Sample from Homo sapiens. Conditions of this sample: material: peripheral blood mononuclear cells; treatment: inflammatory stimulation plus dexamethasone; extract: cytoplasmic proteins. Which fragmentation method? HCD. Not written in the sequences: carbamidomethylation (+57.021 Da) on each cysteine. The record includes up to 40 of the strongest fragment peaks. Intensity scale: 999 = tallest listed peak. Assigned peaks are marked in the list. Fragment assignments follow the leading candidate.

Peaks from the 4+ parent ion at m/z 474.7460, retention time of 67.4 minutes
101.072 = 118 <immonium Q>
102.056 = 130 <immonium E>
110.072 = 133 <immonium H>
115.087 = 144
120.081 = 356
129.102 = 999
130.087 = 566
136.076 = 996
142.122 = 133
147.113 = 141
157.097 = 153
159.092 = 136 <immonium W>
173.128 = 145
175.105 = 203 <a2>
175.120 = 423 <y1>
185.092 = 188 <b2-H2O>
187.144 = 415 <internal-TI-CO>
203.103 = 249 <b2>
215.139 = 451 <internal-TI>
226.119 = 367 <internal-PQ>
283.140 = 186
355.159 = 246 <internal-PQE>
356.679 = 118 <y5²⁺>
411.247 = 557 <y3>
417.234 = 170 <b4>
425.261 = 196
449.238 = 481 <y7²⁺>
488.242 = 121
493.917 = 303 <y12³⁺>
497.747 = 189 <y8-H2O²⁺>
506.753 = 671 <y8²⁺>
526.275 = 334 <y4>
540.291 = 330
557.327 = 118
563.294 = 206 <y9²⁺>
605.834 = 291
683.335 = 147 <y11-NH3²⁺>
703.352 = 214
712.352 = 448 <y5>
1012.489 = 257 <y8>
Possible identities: {"TTITPQEIN[Deamidated]GKWDHVR": "99%"}
Modified residues: deamidation on N9
Precursor mass error: +0.6 ppm
Matched intensity: 58%
Protein: Alpha-actinin-1 (ACTN1, P12814)
Position in protein: 593-608
Order taken from the database: I3-T4, P5-E7, G10-K11, H14-V15